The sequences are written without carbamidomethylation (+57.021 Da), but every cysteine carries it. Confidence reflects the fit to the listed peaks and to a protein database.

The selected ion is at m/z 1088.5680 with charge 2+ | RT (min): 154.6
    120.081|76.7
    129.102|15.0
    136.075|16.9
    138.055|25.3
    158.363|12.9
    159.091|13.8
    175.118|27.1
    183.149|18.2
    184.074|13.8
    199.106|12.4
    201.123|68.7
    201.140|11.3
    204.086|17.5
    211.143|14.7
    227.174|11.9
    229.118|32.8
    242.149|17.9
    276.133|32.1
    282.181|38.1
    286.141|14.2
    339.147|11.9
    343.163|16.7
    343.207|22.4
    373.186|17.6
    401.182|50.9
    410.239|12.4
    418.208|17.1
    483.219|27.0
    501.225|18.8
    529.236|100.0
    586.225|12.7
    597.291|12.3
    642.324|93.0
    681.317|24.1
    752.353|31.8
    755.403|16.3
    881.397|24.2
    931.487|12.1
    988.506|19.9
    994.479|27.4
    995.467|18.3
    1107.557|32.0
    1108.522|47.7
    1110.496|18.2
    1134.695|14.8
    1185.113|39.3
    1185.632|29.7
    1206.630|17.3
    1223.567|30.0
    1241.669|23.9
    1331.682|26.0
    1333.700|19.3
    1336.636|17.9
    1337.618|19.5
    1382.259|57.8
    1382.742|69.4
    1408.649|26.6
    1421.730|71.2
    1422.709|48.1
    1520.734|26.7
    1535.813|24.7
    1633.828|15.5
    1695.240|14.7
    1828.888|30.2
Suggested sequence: [-17.0265]-QAAFQLISQVILEATEEFR (confident, 99%)
Calculated mass: 2175.1212 Da
Backbone bonds with an ion: 11 of 18
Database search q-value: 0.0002
Source protein: A-kinase anchor protein 1, mitochondrial (Akap1, O08715)
Protein positions: 308-326
Species: Mus musculus
Neutral mass: 2175.121 Da
Stretches of unproven order: Q1-F4, S8-Q9, T15-F18
Peaks accounted for:
ion	m/z
F immonium	120.081
y1	175.118
a4	373.186
b4	401.182
internal AAFQ	418.208
b5	529.236
b6	642.324
y5	681.317
y6	752.353
b7	755.403
y7	881.397
y8	994.479
y9	1107.557
y10	1206.630
y12	1421.730
Probably mixed in: DLGGSAPLAIGLSVALGHLLAIDYTGCGINPAR (3+, m/z 1088.25): b2 229.118, b3 286.141, y3 343.207, b6 501.225, y10 1108.522, y15 1633.828

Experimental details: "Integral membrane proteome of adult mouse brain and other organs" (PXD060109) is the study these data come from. The origin of the sample is Mus musculus. Conditions of this sample: genotype: wild type; material: lung; extract: integral membrane fraction (carbonate-extracted); time: adult. Proteins were subjected to digestion with trypsin.